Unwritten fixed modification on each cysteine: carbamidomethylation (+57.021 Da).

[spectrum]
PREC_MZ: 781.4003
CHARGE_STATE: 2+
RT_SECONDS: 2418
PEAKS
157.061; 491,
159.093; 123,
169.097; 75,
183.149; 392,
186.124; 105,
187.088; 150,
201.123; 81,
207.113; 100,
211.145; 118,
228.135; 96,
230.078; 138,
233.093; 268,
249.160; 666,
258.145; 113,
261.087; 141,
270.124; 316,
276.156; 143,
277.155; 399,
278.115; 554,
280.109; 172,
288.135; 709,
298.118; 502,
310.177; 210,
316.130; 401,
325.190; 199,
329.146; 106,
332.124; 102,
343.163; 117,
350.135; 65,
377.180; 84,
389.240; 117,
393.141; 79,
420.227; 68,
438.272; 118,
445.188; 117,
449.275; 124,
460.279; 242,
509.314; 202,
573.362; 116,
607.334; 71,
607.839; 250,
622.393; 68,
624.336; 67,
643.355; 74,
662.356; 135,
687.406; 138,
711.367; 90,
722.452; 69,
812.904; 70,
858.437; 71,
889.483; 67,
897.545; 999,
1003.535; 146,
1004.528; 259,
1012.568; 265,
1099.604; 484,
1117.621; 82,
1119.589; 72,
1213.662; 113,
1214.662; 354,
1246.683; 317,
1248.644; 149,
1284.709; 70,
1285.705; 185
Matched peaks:
  276.156 y2 +EK
  389.240 y3 +I
  460.279 y4 +A
  573.362 y5 +L
  687.406 y6 +N
  897.545 y8 +PL
  449.275 y8^2
  1012.568 y9 +D
  1099.604 y10 +S
  1246.683 y11 +F
  316.130 b2 +EW
  258.145 y2-H2O
  298.118 b2-H2O
  445.188 b3-H2O
  288.135 a2
  325.190 int. PLN
  332.124 int. FSD-H2O
  350.135 int. FSD
  438.272 int. PLNL
  509.314 int. PLNLA
  622.393 int. PLNLAI
  159.093 imm. W
Sequence: EWFSDPLNLAIEK (confident, 99%)
Elemental formula: C73H108N16O22
Monoisotopic mass: 1560.7824 Da
Precursor error: +2.3 ppm
Explained intensity: 44%
Order not fixed by the main ion series: E1-W2, P6-L7, E12-K13

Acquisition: Sample conditions: organism: Plasmodium falciparum; strain: NF54; extract: streptavidin pull-down of biotinylated proteins; method: nanoLC-MS/MS Orbitrap Exploris 480 DDA positive mode. Enzyme: trypsin. Fragmentation: HCD.